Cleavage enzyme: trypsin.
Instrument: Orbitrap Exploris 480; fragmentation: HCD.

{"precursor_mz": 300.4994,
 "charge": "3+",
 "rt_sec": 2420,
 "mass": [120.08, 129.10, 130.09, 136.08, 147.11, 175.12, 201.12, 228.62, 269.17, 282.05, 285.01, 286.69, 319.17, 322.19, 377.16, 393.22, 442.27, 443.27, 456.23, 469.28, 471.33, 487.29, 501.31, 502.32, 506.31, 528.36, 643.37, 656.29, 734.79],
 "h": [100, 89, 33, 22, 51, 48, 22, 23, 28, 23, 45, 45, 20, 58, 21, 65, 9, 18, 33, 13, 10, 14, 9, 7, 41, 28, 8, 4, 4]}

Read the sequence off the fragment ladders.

Neutral mass 898.476 Da (precursor m/z 300.4994, 3+).

Here is the y series, read from the C-terminus and starting from water plus a proton (19.018):
y1 175.12: +156.10 = R
y2 322.19: +147.07 = F
y3 393.22: +71.03 = A
y4 506.31: +113.09 = L/I
y5 643.37: +137.06 = H
From the end of the y ladder to the whole peptide (MH+): 256.11 = possibly Q + Q

Combined: <gap 256.11>HLAFR. These steps give only the mass of each gap. L stands for leucine or isoleucine, which have the same mass.

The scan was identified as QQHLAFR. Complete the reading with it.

QQ weighs 256.117, for the gap of 256.11.
Its calculated mass is 898.477 Da, and the precursor gives 898.476.

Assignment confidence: high, 99%
Fragment matches:
120.08	imm F
175.12	y1
322.19	y2
377.16	b3-NH3
393.22	y3
506.31	y4
643.37	y5